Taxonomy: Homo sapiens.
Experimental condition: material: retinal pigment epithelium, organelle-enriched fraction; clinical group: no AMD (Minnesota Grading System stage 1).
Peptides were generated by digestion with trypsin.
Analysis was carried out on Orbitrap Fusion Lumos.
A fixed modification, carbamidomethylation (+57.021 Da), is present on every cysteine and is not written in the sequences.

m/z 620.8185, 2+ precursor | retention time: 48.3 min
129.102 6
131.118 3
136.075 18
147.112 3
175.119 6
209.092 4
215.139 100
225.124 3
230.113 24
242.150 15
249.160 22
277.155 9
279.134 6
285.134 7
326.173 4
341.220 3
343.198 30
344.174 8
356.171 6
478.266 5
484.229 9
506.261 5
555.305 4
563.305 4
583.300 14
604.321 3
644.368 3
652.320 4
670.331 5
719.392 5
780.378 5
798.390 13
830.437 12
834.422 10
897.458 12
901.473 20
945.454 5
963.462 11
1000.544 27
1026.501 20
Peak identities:
m/z 215.14: y2
m/z 285.13: b2
m/z 326.17: y3-H2O
m/z 356.17: b3
m/z 484.23: b4
m/z 555.31: a5
m/z 583.30: b5
m/z 652.32: b6-H2O
m/z 670.33: b6
m/z 780.38: b7-H2O
m/z 798.39: b7
m/z 897.46: b8
m/z 1026.50: b9
Match: FHAQVSQVEPV 0.99
Mods: none; Molecular formula: C56H85N15O17; Theoretical neutral mass: 1239.6248 Da; Matched intensity: 43%; Bond coverage: 8 of 10; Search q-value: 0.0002; Protein: Protein-cysteine N-palmitoyltransferase HHAT-like protein (HHATL, Q9HCP6); Position in protein: 228-238; Species: Homo sapiens; Termini: one end was not made by the enzyme